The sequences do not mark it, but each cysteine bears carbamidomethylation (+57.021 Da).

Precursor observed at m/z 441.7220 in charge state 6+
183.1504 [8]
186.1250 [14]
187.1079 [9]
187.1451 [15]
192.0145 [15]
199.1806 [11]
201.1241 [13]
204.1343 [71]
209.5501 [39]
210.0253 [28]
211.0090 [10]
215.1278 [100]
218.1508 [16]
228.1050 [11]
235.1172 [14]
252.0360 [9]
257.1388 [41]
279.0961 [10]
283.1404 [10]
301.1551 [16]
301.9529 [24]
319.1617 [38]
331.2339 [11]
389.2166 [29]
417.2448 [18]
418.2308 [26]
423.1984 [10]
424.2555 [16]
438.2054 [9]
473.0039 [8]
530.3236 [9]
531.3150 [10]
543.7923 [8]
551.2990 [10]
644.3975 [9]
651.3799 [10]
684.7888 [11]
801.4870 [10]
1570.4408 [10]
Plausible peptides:
1. YDSTHGRFDGTVEVKDGHLIVN(+0.98)GK	very likely
Monoisotopic mass: 2644.2881 Da
Error: +0.1 ppm
Share of listed intensity explained: 27%
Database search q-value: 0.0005
Order taken from the database: Y1-D2, S3-H18, G23-K24
Labelled peaks:
y2 204.1343
y3 319.1617
y4 418.2308
y5 531.3150
y6 644.3975
b2 279.0961
y2-H2O 186.1250
y2-NH3 187.1079
int. DGHL 423.1984

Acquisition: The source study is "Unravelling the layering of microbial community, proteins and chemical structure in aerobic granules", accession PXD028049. Experimental condition: organism: microbial community (aerobic granular sludge); extract: cation exchange resin layer extraction, protein. Peptides were produced with trypsin as the protease. Which instrument? Q Exactive HF.